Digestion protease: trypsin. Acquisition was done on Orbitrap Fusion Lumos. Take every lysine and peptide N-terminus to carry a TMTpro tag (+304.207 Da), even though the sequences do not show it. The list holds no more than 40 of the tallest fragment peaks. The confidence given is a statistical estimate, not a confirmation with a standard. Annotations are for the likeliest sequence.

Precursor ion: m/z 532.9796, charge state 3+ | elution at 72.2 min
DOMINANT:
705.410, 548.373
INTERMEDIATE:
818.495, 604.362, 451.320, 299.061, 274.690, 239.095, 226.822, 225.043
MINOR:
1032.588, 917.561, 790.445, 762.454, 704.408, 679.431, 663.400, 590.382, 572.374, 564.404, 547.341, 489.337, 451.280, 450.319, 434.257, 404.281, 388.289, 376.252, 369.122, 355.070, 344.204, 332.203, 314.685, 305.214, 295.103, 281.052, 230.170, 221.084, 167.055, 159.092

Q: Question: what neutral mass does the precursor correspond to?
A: Using (m/z − 1.00728) × 3, the mass is 1595.917 Da.

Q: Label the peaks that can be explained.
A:
| m/z | ion |
|---|---|
| 451.32 | y1 |
| 564.40 | y2 |
| 679.43 | y3 |
| 434.26 | b1 |
| 547.34 | b2 |
| 604.36 | b3 |
| 790.45 | b4 |
| 1032.59 | y6-H2O |
| 159.09 | imm(W) |
| 305.21 | tag ion |

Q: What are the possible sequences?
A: ELGWQDIK
Assignment confidence: very high

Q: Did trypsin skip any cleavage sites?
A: Zero.

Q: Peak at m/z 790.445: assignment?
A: Identity of m/z 790.445: b4 - the first 4 residues (ELGW), charge 1+.